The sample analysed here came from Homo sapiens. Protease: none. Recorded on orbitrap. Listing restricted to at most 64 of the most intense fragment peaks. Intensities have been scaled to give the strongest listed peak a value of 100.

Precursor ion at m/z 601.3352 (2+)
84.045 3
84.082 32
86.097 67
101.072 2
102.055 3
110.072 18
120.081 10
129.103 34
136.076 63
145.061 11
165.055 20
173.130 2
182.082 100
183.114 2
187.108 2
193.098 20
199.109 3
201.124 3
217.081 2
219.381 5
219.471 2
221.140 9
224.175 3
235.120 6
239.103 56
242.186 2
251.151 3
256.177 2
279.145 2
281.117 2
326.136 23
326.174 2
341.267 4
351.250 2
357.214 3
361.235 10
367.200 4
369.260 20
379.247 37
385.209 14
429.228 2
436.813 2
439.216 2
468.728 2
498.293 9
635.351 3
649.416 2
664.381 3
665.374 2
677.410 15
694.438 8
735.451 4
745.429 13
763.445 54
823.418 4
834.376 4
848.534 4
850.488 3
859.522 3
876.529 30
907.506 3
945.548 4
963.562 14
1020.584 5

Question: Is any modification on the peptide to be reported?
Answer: Nope.

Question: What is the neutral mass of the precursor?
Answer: First m/z − 1.00728, then × 2: 1200.656 Da.

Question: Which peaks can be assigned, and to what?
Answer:
182.082 y1 +Y
239.103 y2 +G
326.136 y3 +S
439.216 y4 +I
823.418 y8
242.186 b2 +KI
379.247 b3 +H
664.381 b6 +PTS
763.445 b7 +V
876.529 b8 +I
963.562 b9 +S
1020.584 b10 +G
224.175 b2-H2O
361.235 b3-H2O
745.429 b7-H2O
945.548 b9-H2O
351.250 a3
735.451 a7
848.534 a8
145.061 int(SG)
173.130 int(IS-CO)
183.114 int(IS-H2O)
187.108 int(SV)
199.109 int(PT)
201.124 int(IS)
235.120 int(HP)
251.151 int(IH)
357.214 int(VISG)
385.209 int(PTSV)
498.293 int(PTSVI)
84.082 K-NH3 immonium
86.097 L/I immonium
110.072 H immonium
136.076 Y immonium

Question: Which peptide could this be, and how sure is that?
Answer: KIHPTSVISGY - almost certain, 99%

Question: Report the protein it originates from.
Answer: T-complex protein 1 subunit alpha (TCP1, P17987), residues 111 to 121.

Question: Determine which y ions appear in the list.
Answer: y1, y2, y3, y4 and y8.